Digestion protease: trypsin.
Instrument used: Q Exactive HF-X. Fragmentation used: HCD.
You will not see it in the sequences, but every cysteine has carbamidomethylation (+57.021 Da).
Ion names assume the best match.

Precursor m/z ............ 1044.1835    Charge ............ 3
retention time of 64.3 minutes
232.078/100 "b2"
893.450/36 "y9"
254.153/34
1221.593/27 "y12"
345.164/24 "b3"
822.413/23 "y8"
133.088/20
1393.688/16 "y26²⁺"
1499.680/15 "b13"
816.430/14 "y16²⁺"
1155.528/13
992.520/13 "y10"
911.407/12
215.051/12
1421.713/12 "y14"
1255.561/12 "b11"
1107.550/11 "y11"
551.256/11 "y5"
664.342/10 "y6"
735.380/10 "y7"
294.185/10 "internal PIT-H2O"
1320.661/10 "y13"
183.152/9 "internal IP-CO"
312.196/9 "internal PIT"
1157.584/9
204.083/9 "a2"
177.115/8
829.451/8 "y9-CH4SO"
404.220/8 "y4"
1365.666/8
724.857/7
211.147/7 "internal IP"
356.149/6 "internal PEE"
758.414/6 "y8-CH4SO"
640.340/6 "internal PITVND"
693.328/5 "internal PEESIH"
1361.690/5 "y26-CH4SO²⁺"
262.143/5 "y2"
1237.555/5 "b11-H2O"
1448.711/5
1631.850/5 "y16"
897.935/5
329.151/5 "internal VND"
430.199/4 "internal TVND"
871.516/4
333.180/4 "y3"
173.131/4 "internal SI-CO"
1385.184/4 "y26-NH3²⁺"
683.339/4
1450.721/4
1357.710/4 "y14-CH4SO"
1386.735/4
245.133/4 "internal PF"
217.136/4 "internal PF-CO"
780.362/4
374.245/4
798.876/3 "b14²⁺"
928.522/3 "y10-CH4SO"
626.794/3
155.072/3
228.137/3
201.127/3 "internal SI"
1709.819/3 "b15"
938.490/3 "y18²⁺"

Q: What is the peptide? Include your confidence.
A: ACIPEESIHSMPFPITVNDVASAIM(ox)AADK
Posterior probability: 99%
Competing matches: none close

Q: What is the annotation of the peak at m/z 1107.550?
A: mz=1107.550; ion=y11; description=the last 11 residues (DVASAIMAADK), charge 1+

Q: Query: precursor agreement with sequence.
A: theoretical_mz=1044.1680; error=+14.9 ppm.

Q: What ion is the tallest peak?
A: m/z 232.078 is identified as b2, representing the first 2 residues (AC), charge 1+.

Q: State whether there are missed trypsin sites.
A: None.